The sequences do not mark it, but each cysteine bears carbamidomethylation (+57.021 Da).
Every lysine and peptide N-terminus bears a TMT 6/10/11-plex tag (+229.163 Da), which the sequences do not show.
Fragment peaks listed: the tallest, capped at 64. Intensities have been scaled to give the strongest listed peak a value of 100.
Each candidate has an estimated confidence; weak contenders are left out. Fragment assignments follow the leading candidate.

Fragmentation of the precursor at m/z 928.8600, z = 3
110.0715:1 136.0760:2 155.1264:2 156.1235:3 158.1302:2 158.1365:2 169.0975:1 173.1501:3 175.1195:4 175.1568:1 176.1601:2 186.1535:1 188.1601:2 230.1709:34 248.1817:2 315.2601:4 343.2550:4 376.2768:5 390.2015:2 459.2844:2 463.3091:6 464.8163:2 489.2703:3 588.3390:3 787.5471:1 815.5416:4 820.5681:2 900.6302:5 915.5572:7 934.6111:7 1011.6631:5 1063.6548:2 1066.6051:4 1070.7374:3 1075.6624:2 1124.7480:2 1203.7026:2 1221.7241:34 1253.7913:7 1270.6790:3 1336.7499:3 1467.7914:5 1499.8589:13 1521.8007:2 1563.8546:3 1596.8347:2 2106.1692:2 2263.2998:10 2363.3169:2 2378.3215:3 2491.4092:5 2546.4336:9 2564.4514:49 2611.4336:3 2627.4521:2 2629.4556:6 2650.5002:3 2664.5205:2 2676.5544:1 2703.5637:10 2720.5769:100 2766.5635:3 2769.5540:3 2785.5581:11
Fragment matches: 376.2768 y1 +K, 463.3091 y2 +S, 820.5681 y3 +K, 934.6111 y4 +N, 1063.6548 y5 +E, 1221.7241 y7 +GT, 1336.7499 y8 +D, 1467.7914 y9 +M, 1596.8347 y10 +E, 343.2550 b1 +I, 815.5416 b3 +DK, 464.8163 b4++ +L, 1075.6624 b5 +M[+15.9949], 1563.8546 b9, 1203.7026 y7-H2O, 2263.2998 y14-CH4SO, 2378.3215 y15-CH4SO, 1011.6631 b5-CH4SO, 1124.7480 b6-CH4SO, 1253.7913 b7-CH4SO, 1499.8589 b9-CH4SO, 315.2601 a1, 787.5471 a3, 230.1709 whole tag
Best hit: IDKLM[+15.9949]IEMDGTENKSK
Posterior probability: 0.99
Close rivals: none
Calculated monoisotopic mass: 2783.5584 Da; Precursor error: -0.1 ppm; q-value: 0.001; Organism: Homo sapiens; Neutral mass: 2783.558 Da; Residues the ladder does not order: D2-K3, G10-T11

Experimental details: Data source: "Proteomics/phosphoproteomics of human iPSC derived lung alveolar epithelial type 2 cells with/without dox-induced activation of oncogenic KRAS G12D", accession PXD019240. Organism of origin: Homo sapiens. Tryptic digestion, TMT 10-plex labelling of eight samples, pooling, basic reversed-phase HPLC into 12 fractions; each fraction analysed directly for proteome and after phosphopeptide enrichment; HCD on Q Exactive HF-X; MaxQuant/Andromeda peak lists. Recorded for this sample: strain: iPSC line with NKX2-1 GFP and SFTPC tdTomato reporters; material: iPSC-derived alveolar epithelial type 2 cells; genotype: doxycycline-inducible KRAS G12D in AAVS1; extract: whole proteome; tmt mix: doxycycline vs vehicle. Proteolysis: trypsin. Acquired on Q Exactive HF-X. Fragment m/z values are singly charged equivalents where a charge could be assigned, and as recorded otherwise.